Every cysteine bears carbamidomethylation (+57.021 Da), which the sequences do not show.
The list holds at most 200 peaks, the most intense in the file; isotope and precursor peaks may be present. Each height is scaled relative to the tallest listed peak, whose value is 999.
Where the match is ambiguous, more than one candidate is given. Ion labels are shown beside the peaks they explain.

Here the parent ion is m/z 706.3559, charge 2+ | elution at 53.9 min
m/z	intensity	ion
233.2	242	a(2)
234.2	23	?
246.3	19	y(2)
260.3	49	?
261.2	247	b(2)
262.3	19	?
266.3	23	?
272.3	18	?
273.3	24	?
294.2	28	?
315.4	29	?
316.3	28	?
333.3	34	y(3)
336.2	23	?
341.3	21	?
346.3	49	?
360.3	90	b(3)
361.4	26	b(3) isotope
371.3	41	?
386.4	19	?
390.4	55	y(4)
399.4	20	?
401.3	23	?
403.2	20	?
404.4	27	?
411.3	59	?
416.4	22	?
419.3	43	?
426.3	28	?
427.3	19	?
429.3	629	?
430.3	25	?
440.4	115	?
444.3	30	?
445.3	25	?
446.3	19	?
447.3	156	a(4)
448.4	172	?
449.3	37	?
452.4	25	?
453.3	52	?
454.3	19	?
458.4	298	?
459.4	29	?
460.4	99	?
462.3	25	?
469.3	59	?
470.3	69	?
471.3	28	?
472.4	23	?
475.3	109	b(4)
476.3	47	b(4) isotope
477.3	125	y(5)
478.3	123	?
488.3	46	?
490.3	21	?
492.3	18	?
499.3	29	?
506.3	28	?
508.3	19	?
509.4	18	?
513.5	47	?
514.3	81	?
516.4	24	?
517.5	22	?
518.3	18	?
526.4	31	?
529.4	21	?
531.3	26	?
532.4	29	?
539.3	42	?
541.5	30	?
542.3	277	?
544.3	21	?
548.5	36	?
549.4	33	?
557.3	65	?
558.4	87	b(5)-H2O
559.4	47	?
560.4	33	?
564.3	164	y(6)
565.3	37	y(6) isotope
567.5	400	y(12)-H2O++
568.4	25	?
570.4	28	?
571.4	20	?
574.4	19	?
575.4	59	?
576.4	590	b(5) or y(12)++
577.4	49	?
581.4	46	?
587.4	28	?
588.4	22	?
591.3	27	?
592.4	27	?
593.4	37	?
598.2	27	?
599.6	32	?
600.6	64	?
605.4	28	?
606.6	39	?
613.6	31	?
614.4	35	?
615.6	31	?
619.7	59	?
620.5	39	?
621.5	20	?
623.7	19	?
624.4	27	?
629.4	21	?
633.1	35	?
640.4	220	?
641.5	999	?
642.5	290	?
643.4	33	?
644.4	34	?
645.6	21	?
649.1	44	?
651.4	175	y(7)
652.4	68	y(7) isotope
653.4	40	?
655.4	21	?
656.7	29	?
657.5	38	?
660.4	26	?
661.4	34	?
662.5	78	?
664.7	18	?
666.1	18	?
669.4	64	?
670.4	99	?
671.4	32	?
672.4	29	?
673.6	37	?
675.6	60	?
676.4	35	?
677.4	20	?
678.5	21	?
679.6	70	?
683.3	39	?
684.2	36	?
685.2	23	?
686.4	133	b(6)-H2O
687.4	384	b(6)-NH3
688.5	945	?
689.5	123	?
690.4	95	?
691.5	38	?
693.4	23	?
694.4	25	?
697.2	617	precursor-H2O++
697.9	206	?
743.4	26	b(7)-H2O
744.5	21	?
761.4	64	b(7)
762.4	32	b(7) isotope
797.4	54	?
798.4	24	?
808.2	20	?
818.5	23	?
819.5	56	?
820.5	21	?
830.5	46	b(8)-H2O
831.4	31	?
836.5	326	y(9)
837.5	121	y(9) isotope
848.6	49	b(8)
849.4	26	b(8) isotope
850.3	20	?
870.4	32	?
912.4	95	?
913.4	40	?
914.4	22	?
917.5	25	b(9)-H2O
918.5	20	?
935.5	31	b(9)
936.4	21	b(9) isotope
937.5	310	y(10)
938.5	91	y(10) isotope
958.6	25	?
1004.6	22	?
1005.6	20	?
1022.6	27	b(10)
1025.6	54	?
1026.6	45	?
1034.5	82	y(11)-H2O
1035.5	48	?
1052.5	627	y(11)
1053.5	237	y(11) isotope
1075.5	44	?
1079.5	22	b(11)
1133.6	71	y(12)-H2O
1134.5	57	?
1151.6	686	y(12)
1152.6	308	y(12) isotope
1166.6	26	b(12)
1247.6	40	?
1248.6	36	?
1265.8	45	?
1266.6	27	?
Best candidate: FIVDTQGSSSGSVK
Certainty: firm
Modifications: none; Formula: C60H98N16O23; Bonds covered: 10 of 13; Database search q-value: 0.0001; Neutral mass: 1410.697 Da; Order not fixed by the main ion series: F1-I2, Q6-G7, V13-K14

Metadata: Sample organism: Magallana gigas. Conditions of this sample: material: gill mitochondria; extract: phosphoprotein-enriched mitochondrial proteins. The proteins had been digested by trypsin. Which fragmentation method? CID. Low-resolution MS/MS; allow 0.5 m/z on fragment masses.